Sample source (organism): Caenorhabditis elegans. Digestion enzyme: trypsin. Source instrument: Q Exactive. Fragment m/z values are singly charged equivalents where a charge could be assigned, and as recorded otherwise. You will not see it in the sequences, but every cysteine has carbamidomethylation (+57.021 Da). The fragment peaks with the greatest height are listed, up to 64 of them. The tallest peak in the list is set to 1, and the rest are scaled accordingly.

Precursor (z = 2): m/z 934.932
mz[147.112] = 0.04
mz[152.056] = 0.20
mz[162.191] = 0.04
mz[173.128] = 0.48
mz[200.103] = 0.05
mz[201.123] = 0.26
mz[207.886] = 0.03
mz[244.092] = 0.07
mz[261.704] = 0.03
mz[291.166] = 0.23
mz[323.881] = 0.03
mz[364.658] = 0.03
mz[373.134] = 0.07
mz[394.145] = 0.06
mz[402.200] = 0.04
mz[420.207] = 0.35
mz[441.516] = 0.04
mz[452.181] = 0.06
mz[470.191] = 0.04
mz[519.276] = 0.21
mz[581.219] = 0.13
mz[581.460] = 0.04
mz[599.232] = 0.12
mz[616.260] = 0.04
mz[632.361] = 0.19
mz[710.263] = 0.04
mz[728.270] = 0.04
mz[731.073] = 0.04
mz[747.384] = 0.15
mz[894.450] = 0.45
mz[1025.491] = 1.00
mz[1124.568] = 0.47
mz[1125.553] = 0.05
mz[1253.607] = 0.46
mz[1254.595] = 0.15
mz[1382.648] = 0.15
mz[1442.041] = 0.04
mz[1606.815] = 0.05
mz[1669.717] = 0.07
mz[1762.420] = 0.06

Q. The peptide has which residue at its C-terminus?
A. K, lysine.

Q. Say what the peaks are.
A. 147.112 -> y1 | 291.166 -> y3 | 420.207 -> y4 | 519.276 -> y5 | 632.361 -> y6 | 747.384 -> y7 | 894.450 -> y8 | 1025.491 -> y9 | 1124.568 -> y10 | 1253.607 -> y11 | 1382.648 -> y12 | 201.123 -> b2 | 616.260 -> b6 | 402.200 -> y4-H2O | 470.191 -> b5-NH3 | 599.232 -> b6-NH3 | 728.270 -> b7-NH3 | 173.128 -> a2 | 244.092 -> internal-NE | 373.134 -> internal-NEE | 394.145 -> internal-MFD

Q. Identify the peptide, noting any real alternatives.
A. SLGDNEEVMFDIVEGSK (prob. 99%)